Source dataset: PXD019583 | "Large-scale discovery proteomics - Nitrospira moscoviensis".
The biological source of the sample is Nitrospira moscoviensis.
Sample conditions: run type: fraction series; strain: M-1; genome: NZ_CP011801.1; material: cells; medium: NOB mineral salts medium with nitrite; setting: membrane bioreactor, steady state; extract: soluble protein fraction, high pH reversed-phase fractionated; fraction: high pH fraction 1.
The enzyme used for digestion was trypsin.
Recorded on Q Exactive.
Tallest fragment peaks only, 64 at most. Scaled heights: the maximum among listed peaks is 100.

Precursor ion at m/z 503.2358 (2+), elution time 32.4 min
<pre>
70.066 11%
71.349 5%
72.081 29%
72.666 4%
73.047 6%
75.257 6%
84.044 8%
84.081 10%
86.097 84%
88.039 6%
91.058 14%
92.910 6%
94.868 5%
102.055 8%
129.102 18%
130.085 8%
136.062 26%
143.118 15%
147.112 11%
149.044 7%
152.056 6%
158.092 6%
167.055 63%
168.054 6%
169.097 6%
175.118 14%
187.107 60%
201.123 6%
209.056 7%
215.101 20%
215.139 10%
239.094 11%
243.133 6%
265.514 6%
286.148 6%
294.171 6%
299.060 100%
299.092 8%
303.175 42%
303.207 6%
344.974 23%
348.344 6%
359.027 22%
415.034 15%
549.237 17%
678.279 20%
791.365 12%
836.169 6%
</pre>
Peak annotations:
175.12	y1 +R
303.18	y2 +Q
549.24	y4 +MD
678.28	y5 +E
791.37	y6 +I
215.10	b2 +DV
158.09	y1-NH3
286.15	y2-NH3
88.04	a1
187.11	a2
72.08	immonium V
84.04	immonium E-H2O
86.10	immonium L/I
102.06	immonium E
Top candidate: DVIEMDQR
Estimated confidence: 0.99
Also possible: n/a
Formula: C40H68N12O16S | Monoisotopic mass: 1004.4597 Da | Matched intensity: 41% | Bond coverage: 5 of 7 | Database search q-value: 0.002 | From protein: RNA polymerase sigma factor (rpoH, A0A0K2G9U6) | Protein positions: 211-218 | Taxon: Nitrospira moscoviensis | Measured neutral mass: 1004.457 Da